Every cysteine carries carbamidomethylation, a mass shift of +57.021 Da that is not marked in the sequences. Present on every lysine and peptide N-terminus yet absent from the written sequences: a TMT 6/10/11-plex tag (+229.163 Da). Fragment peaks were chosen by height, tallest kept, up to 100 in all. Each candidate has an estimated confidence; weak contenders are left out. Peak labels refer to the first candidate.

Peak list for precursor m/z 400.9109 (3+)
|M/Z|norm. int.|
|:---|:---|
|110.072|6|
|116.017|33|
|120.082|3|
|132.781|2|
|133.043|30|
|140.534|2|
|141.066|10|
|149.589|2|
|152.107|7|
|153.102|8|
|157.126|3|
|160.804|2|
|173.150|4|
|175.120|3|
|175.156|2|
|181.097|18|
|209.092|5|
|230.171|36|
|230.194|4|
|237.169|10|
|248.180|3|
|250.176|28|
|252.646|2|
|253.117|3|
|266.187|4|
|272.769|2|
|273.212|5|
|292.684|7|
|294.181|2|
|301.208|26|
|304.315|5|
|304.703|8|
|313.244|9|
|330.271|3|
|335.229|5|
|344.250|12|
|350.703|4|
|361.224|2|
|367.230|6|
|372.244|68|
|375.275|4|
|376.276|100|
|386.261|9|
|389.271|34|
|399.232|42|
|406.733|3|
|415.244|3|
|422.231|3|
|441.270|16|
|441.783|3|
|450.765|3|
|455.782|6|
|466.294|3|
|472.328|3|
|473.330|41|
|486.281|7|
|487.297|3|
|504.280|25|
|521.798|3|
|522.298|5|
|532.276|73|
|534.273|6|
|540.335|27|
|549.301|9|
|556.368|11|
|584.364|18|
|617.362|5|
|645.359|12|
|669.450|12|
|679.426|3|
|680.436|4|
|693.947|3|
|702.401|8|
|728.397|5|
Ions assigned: 376.276: y1, 473.330: y2, 237.169: y2(2+), 556.368: y3, 669.450: y4, 335.229: y4(2+), 415.244: y5(2+), 450.765: y6(2+), 301.208: b1, 372.244: b2, 532.276: b3, 645.359: b4, 728.397: b5, 406.733: y5-NH3(2+), 273.212: a1, 344.250: a2, 504.280: a3, 617.362: a4, 153.102: int. T(-h2o)P-CO, 181.097: int. T(-h2o)P, 294.181: int. LT(-h2o)P, 133.043: immonium C(cam), 230.171: cleaved tag
Best candidate: AACLT(-h2o)PK [0.90]
PTMs: dehydration on T5; Theoretical neutral mass: 1199.7102 Da; Backbone bonds with an ion: 6 of 6; Species: Rattus norvegicus; Precursor neutral mass: 1199.711 Da; Stretches of unproven order: none

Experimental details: The sample was prepared from Rattus norvegicus. The sample: material: adenohypophysis; multiplexed conditions: negative control and GnRH (gonadorelin) treated. Peptides were produced with trypsin as the protease. Instrument = Q Exactive HF; fragmentation = HCD.